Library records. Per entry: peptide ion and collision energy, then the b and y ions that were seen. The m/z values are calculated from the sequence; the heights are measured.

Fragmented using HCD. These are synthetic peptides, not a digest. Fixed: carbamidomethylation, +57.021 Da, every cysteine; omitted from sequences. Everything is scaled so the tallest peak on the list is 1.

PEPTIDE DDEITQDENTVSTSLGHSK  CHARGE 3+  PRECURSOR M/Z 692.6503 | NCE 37
    147.1128 : 0.077 [y1]
    231.0612 : 1.000 [b2]
    234.1448 : 0.128 [y2]
    360.1038 : 0.887 [b3]
    371.2037 : 0.246 [y3]
    428.2252 : 0.334 [y4]
    473.1878 : 0.054 [b4]
    541.3093 : 0.148 [y5]
    628.3413 : 0.233 [y6]
    729.3890 : 0.245 [y7]
    816.4210 : 0.901 [y8]
    915.4894 : 0.272 [y9]
    1016.5371 : 0.152 [y10]
    1130.5801 : 0.103 [y11]
    1259.6227 : 0.063 [y12]
    1374.6495 : 0.175 [y13]

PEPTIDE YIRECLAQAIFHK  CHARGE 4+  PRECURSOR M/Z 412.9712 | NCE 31
    147.1128 : 0.258 [y1]
    216.1237 : 0.022 [y3(2+)]
    217.1315 : 0.016 [b3(2+)]
    272.6657 : 0.061 [y4(2+)]
    277.1547 : 0.046 [b2]
    284.1717 : 0.735 [y2]
    308.1843 : 0.076 [y5(2+)]
    361.6682 : 0.130 [b5(2+)]
    407.7321 : 0.081 [y7(2+)]
    418.2102 : 0.164 [b6(2+)]
    431.2401 : 1.000 [y3]
    433.2558 : 0.076 [b3]
    453.7287 : 0.139 [b7(2+)]
    517.7581 : 0.055 [b8(2+)]
    544.3242 : 0.426 [y4]
    553.2766 : 0.061 [b9(2+)]
    615.3613 : 0.725 [y5]
    722.3290 : 0.389 [b5]
    743.4034 : 0.530 [y12(2+)]
    814.4570 : 0.120 [y7]
    835.4131 : 0.306 [b6]
    906.4502 : 0.415 [b7]
    1034.5088 : 0.077 [b8]
    1105.5459 : 0.018 [b9]

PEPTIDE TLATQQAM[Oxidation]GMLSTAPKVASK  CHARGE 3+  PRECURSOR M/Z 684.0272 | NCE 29
    147.1128 : 0.169 [y1]
    215.1390 : 1.000 [b2]
    234.1448 : 0.128 [y2]
    286.1761 : 0.359 [b3]
    305.1819 : 0.147 [y3]
    315.2027 : 0.054 [y6(2+)]
    350.7213 : 0.037 [y7(2+)]
    387.2238 : 0.090 [b4]
    401.2451 : 0.032 [y8(2+)]
    404.2504 : 0.094 [y4]
    444.7611 : 0.080 [y9(2+)]
    501.3031 : 0.110 [y10(2+)]
    515.2824 : 0.044 [b5]
    595.3341 : 0.160 [y12(2+)]
    629.3981 : 0.611 [y6]
    643.3409 : 0.058 [b6]
    668.8518 : 0.166 [y13(2+)]
    700.4352 : 0.212 [y7]
    704.3704 : 0.405 [y14(2+)]
    714.3781 : 0.032 [b7]
    768.3997 : 0.455 [y15(2+)]
    801.4828 : 0.241 [y8]
    823.9156 : 0.333 [b16(2+)]
    832.4290 : 0.234 [y16(2+)]
    882.9528 : 0.424 [y17(2+)]
    888.5149 : 0.514 [y9]
    918.4713 : 0.910 [y18(2+)]
    1001.5990 : 0.306 [y10]
    1049.4755 : 0.060 [b10]
    1189.6609 : 0.184 [y12]
    1336.6963 : 0.087 [y13]
    1407.7334 : 0.101 [y14]

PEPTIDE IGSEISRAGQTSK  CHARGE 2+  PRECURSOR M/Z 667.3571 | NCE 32
    147.1128 : 0.324 [y1]
    171.1128 : 0.219 [b2]
    234.1448 : 0.350 [y2]
    258.1448 : 0.065 [b3]
    335.1925 : 0.176 [y3]
    387.1874 : 0.246 [b4]
    500.2645 : 0.069 [b10(2+)]
    500.2715 : 0.069 [b5]
    520.2725 : 0.079 [y5]
    538.7884 : 0.076 [y10(2+)]
    582.3044 : 0.509 [y11(2+)]
    591.3097 : 0.149 [y6]
    610.8151 : 1.000 [y12(2+)]
    743.4046 : 0.088 [b7]
    834.4428 : 0.497 [y8]
    947.5269 : 0.330 [y9]
    999.5218 : 0.345 [b10]
    1100.5695 : 0.258 [b11]
    1163.6014 : 0.059 [y11]
    1220.6229 : 0.280 [y12]

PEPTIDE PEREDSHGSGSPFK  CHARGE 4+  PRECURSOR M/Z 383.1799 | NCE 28
    147.1128 : 0.361 [y1]
    196.1206 : 0.138 [y3(2+)]
    284.4596 : 0.363 [b7(3+)]
    294.1812 : 0.184 [y2]
    303.4667 : 0.133 [b8(3+)]
    311.6634 : 0.025 [y6(2+)]
    314.1403 : 0.086 [b5(2+)]
    332.4774 : 0.159 [b9(3+)]
    351.4846 : 0.136 [b10(3+)]
    380.4952 : 0.198 [b11(3+)]
    383.1720 : 0.375 [y11(3+)]
    391.2340 : 0.430 [y3]
    408.7036 : 0.031 [y8(2+)]
    426.1858 : 0.149 [b7(2+)]
    435.2057 : 0.043 [y12(3+)]
    452.2196 : 0.060 [y9(2+)]
    454.6965 : 0.177 [b8(2+)]
    478.2199 : 0.395 [y13(3+)]
    498.2125 : 0.136 [b9(2+)]
    526.7232 : 0.475 [b10(2+)]
    535.2875 : 0.247 [y5]
    570.2393 : 1.000 [b11(2+)]
    622.3195 : 0.119 [y6]
    627.2733 : 0.073 [b5]
    679.3409 : 0.144 [y7]
    714.3053 : 0.090 [b6]
    851.3642 : 0.035 [b7]

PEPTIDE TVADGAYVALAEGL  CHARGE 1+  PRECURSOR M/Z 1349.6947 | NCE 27
    387.1874 : 0.065 [b4]
    389.2031 : 0.069 [y4]
    502.2871 : 0.088 [y5]
    515.2460 : 0.340 [b6]
    573.3243 : 0.183 [y6]
    672.3926 : 0.167 [y7]
    678.3093 : 0.766 [b7]
    777.3777 : 0.876 [b8]
    835.4560 : 0.145 [y8]
    848.4149 : 1.000 [b9]
    961.4989 : 0.905 [b10]
    1032.5360 : 0.511 [b11]
    1161.5786 : 0.325 [b12]
    1218.6001 : 0.138 [b13]

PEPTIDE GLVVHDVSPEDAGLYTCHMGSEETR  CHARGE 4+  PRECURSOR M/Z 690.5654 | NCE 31
    171.1128 : 0.195 [b2]
    175.1190 : 0.148 [y1]
    270.1812 : 0.171 [b3]
    276.1666 : 0.498 [y2]
    369.2496 : 0.027 [b4]
    404.2216 : 0.031 [b8(2+)]
    405.2092 : 0.124 [y3]
    452.7480 : 0.092 [b9(2+)]
    473.7060 : 0.294 [y8(2+)]
    506.3085 : 0.147 [b5]
    517.2693 : 0.050 [b10(2+)]
    534.2518 : 0.059 [y4]
    553.7213 : 0.333 [y9(2+)]
    574.7828 : 0.095 [b11(2+)]
    604.2452 : 0.530 [y10(2+)]
    610.3013 : 0.066 [b12(2+)]
    621.3355 : 0.339 [b6]
    638.8120 : 0.077 [b13(2+)]
    651.6086 : 0.338 [y17(3+)]
    678.3053 : 0.945 [y6]
    685.7768 : 1.000 [y11(2+)]
    695.3541 : 0.036 [b14(2+)]
    720.4039 : 0.493 [b7]
    742.3188 : 0.238 [y12(2+)]
    770.8296 : 0.897 [y13(2+)]
    797.6707 : 0.026 [y21(3+)]
    806.3481 : 0.438 [y14(2+)]
    807.4359 : 0.925 [b8]
    809.3458 : 0.671 [y7]
    863.8616 : 0.559 [y15(2+)]
    928.3829 : 0.142 [y16(2+)]
    946.4047 : 0.519 [y8]
    976.9093 : 0.150 [y17(2+)]
    1020.4253 : 0.039 [y18(2+)]
    1033.5312 : 0.100 [b10]
    1106.4353 : 0.312 [y9]
    1148.5582 : 0.127 [b11]
    1207.4830 : 0.296 [y10]
    1219.5953 : 0.025 [b12]
    1276.6168 : 0.147 [b13]
    1370.5464 : 0.181 [y11]

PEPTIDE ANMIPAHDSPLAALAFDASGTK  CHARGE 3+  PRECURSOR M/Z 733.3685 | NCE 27
    147.1128 : 0.047 [y1]
    248.1605 : 0.020 [y2]
    305.1819 : 0.046 [y3]
    392.2140 : 0.055 [y4]
    455.2375 : 0.064 [y9(2+)]
    463.2511 : 0.103 [y5]
    469.2134 : 0.119 [b9(2+)]
    517.7398 : 0.177 [b10(2+)]
    574.2819 : 0.359 [b11(2+)]
    578.2780 : 0.156 [y6]
    609.8004 : 0.545 [b12(2+)]
    645.3190 : 0.636 [b13(2+)]
    701.8610 : 0.126 [b14(2+)]
    725.3464 : 0.747 [y7]
    737.3796 : 0.052 [b15(2+)]
    796.3835 : 1.000 [y8]
    909.4677 : 0.338 [y9]
    937.4196 : 0.079 [b9]
    980.5048 : 0.323 [y10]
    1051.5419 : 0.263 [y11]
    1147.5564 : 0.066 [b11]
    1164.6259 : 0.026 [y12]
    1218.5936 : 0.053 [b12]
    1261.6787 : 0.083 [y13]
    1289.6307 : 0.111 [b13]

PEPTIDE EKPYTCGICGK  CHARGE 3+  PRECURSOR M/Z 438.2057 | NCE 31
    147.1128 : 0.095 [y1]
    182.5861 : 0.017 [y3(2+)]
    204.1343 : 0.208 [y2]
    239.1281 : 0.026 [y4(2+)]
    258.1448 : 0.036 [b2]
    267.6389 : 0.008 [y5(2+)]
    347.6542 : 0.150 [y6(2+)]
    364.1649 : 0.942 [y3]
    398.1780 : 0.014 [y7(2+)]
    477.2490 : 0.216 [y4]
    518.2609 : 0.044 [b4]
    528.2361 : 0.041 [y9(2+)]
    534.2704 : 1.000 [y5]
    592.2836 : 0.028 [y10(2+)]
    619.3086 : 0.033 [b5]
    694.3011 : 0.373 [y6]
    779.3392 : 0.005 [b6]
    795.3488 : 0.084 [y7]
    836.3607 : 0.014 [b7]
    958.4121 : 0.031 [y8]
    1109.4755 : 0.004 [b9]

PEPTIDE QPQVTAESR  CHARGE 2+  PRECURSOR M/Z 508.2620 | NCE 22
    175.1190 : 0.020 [y1]
    226.1186 : 0.009 [b2]
    262.1510 : 0.213 [y2]
    282.1428 : 0.021 [y5(2+)]
    331.6770 : 0.005 [y6(2+)]
    354.1772 : 0.007 [b3]
    391.1936 : 0.182 [y3]
    395.7063 : 0.183 [y7(2+)]
    444.2327 : 0.059 [y8(2+)]
    453.2456 : 0.006 [b4]
    462.2307 : 0.380 [y4]
    563.2784 : 1.000 [y5]
    662.3468 : 0.191 [y6]
    754.3730 : 0.014 [b7]
    790.4053 : 0.101 [y7]
    887.4581 : 0.005 [y8]

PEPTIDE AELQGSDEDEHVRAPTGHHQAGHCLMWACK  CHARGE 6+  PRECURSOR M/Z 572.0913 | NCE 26
    147.1128 : 0.062 [y1]
    201.0870 : 1.000 [b2]
    282.6336 : 0.020 [y4(2+)]
    307.1435 : 0.082 [y2]
    314.1711 : 0.159 [b3]
    348.1538 : 0.016 [y5(2+)]
    378.1806 : 0.076 [y3]
    442.2296 : 0.042 [b4]
    484.7112 : 0.100 [y7(2+)]
    499.2511 : 0.021 [b5]
    500.2215 : 0.208 [y12(3+)]
    564.2599 : 0.249 [y4]
    598.2747 : 0.706 [b17(3+)]
    617.2699 : 0.254 [y10(2+)]
    681.2992 : 0.055 [y11(2+)]
    695.3004 : 0.255 [y5]
    701.3101 : 0.049 [b7]
    733.8290 : 0.134 [b13(2+)]
    749.8287 : 0.042 [y12(2+)]
    785.3703 : 0.029 [y20(3+)]
    808.3844 : 0.078 [y6]
    866.7269 : 0.018 [y22(3+)]
    948.0834 : 0.029 [y24(3+)]
    968.4151 : 0.032 [y7]

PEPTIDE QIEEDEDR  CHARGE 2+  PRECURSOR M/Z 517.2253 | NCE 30
    175.1190 : 0.872 [y1]
    290.1459 : 0.295 [y2]
    419.1885 : 0.308 [y3]
    534.2155 : 0.521 [y4]
    663.2580 : 0.545 [y5]
    792.3006 : 1.000 [y6]
    905.3847 : 0.113 [y7]

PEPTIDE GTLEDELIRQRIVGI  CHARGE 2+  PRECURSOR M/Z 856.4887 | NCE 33
    132.1019 : 0.026 [y1]
    159.0764 : 0.047 [b2]
    189.1234 : 0.058 [y2]
    272.1605 : 0.025 [b3]
    288.1918 : 0.054 [y3]
    401.2031 : 0.052 [b4]
    477.8140 : 0.040 [y8(2+)]
    516.2300 : 0.046 [b5]
    534.3560 : 0.208 [y9(2+)]
    557.3770 : 0.061 [y5]
    598.8773 : 1.000 [y10(2+)]
    645.2726 : 0.043 [b6]
    656.3908 : 0.460 [y11(2+)]
    685.4355 : 0.103 [y6]
    712.8964 : 0.070 [b12(2+)]
    758.3567 : 0.062 [b7]
    762.4307 : 0.040 [b13(2+)]
    777.4541 : 0.046 [y13(2+)]
    790.9414 : 0.137 [b14(2+)]
    827.9780 : 0.036 [y14(2+)]
    1027.5419 : 0.062 [b9]
    1424.7856 : 0.036 [b12]